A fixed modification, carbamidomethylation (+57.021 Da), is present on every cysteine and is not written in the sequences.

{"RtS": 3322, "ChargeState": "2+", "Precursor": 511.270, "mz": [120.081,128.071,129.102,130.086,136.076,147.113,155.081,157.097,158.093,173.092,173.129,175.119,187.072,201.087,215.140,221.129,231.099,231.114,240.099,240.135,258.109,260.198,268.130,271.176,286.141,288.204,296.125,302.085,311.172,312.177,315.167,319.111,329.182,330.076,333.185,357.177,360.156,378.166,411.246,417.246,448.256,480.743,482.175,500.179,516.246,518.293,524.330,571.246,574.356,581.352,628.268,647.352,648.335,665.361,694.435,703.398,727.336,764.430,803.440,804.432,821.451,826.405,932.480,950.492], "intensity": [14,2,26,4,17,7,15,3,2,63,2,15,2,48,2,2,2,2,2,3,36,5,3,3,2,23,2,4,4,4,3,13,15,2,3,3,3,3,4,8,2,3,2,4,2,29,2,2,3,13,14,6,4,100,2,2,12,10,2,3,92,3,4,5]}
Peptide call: AEGVFTELR
Conf.: 0.99
Runners-up: none close
Modified residues: none
Calculated mass: 1020.5240 Da
Intensity explained: 77%
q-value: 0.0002
Protein: Histidinol-phosphate aminotransferase (hisC, A0A857DL32)
Residues: 339-347
Residues the ladder does not order: none
Peak labels: F immonium = 120.08, int GV-28 = 129.10, int GV = 157.10, y1-17 = 158.09, a2 = 173.09, y1 = 175.12, int EG = 187.07, b2 = 201.09, int TE = 231.10, b3-18 = 240.10, b3 = 258.11, int EGV-18 = 268.13, y2-17 = 271.18, int EGV = 286.14, y2 = 288.20, a4 = 329.18, y5^2+ = 333.19, b4 = 357.18, int FTE-18 = 360.16, int FTE = 378.17, y3 = 417.25, y4 = 518.29, y5-18 = 647.35, y5-17 = 648.34, y5 = 665.36, y6 = 764.43, y7-18 = 803.44, y7-17 = 804.43, y7 = 821.45, y8-18 = 932.48, y8 = 950.49

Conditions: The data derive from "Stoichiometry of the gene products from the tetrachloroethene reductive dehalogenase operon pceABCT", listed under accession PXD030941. The sample is from Dehalobacter restrictus. The enzyme used for digestion was trypsin. Instrument: Orbitrap Exploris 480 (fragmentation by HCD).